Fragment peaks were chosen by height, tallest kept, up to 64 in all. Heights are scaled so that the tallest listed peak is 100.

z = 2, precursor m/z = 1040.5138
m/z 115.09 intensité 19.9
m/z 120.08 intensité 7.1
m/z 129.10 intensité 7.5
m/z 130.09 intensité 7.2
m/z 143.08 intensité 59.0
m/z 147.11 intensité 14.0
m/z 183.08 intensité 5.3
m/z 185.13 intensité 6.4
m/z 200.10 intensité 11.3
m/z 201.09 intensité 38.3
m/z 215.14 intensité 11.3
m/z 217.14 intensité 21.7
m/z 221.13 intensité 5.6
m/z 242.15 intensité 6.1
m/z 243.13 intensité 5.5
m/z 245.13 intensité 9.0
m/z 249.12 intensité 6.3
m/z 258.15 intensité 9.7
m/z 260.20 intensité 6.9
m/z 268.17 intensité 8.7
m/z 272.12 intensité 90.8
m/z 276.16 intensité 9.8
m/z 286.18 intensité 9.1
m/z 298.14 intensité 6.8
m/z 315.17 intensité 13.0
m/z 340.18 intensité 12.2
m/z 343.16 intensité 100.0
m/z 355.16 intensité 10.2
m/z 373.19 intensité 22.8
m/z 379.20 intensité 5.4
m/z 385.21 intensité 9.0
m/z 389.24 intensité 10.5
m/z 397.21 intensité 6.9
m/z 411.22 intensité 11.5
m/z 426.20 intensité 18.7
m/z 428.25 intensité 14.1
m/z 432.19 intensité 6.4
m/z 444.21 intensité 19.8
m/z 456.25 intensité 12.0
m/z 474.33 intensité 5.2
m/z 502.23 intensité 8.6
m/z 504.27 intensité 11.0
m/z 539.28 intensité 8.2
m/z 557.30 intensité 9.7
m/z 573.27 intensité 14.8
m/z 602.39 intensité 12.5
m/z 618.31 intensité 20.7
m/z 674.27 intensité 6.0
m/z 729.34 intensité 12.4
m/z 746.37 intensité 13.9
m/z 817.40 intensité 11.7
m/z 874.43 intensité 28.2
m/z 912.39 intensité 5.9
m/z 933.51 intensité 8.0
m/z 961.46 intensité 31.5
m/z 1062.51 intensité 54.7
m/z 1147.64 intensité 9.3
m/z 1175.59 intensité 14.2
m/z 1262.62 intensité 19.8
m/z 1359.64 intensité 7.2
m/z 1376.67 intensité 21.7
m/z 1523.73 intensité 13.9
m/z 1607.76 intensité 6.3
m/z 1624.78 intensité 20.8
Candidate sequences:
* AAEAITFNSITSGAQNDLEK (very high)
Modified residues: none
Monoisotopic mass: 2079.0120 Da
Precursor mass error: +0.5 ppm
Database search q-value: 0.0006
Fragment assignments: a2 115.09; imm F 120.08; y1-H2O 129.10; y1-NH3 130.09; b2 143.08; y1 147.11; internal AE-H2O 183.08; internal AI 185.13; internal AQ 200.10; internal AE 201.09; internal IT 215.14; internal TF-CO 221.13; internal LE 243.13; internal TF 249.12; y2-H2O 258.15; internal AIT-H2O 268.17; b3 272.12; y2 276.16; internal AIT 286.18; a4 315.17; b4 343.16; internal AEAI 385.21; y3 389.24; a5 428.25; b5 456.25; y4 504.27; b6-H2O 539.28; b6 557.30; y5 618.31; y6-NH3 729.34; y6 746.37; y7 817.40; y8 874.43; y9 961.46; y10 1062.51; y11 1175.59; y12 1262.62; y13-NH3 1359.64; y13 1376.67; y14 1523.73; y15-NH3 1607.76; y15 1624.78

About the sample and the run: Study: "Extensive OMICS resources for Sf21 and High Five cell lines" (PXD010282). The study covers Spodoptera frugiperda and Trichoplusia ni. Recorded for this sample: strain: Sf21; material: cells; extract: tryptic peptides, high pH reversed-phase prefractionated; method: MaxQuant Andromeda peak list, HCD FTMS. The digesting enzyme was trypsin. Processing: isotope clusters collapsed and converted to charge 1; other peaks left as measured.